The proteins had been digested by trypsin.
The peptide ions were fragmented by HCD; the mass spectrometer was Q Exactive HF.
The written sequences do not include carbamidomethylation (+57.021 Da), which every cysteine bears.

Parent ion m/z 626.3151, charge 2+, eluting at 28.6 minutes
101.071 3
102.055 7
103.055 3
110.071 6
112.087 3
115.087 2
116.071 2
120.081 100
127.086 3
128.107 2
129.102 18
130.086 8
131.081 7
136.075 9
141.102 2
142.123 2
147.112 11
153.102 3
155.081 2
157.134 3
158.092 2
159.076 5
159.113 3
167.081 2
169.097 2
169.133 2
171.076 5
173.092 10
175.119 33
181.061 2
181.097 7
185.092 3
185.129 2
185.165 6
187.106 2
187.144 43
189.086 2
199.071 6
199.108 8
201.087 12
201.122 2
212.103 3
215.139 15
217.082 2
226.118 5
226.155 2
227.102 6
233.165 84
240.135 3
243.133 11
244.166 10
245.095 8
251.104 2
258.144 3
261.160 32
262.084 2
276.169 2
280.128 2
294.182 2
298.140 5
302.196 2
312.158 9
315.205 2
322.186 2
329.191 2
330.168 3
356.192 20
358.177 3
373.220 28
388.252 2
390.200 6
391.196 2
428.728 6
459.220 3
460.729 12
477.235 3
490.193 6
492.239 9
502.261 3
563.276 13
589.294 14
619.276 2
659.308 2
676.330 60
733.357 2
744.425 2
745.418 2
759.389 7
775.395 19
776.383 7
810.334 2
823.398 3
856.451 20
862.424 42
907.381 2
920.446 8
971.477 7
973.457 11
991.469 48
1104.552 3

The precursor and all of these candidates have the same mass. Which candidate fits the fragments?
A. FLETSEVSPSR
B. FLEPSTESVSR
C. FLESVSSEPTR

C: FLESVSSEPTR. How many b and y ions match? 6 for A, 6 for B and 13 for C.

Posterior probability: 0.99
Peaks accounted for: 102.055 imm. E; 112.087 imm. R-NH3; 120.081 imm. F; 158.092 y1-NH3; 159.113 internal-SV-CO; 169.097 internal-SV-H2O; 175.119 y1; 181.097 internal-PT-H2O; 187.106 internal-SV; 189.086 internal-ES-CO; 199.071 internal-ES-H2O; 199.108 internal-PT; 215.139 internal-LE-CO; 217.082 internal-ES; 227.102 internal-EP; 233.165 a2; 243.133 internal-LE; 261.160 b2; 276.169 y2; 312.158 internal-LES-H2O; 330.168 internal-LES; 356.192 y3-NH3; 373.220 y3; 390.200 b3; 459.220 b4-H2O; 477.235 b4; 502.261 y4; 589.294 y5; 676.330 y6; 775.395 y7; 862.424 y8; 973.457 y9-H2O; 991.469 y9; 1104.552 y10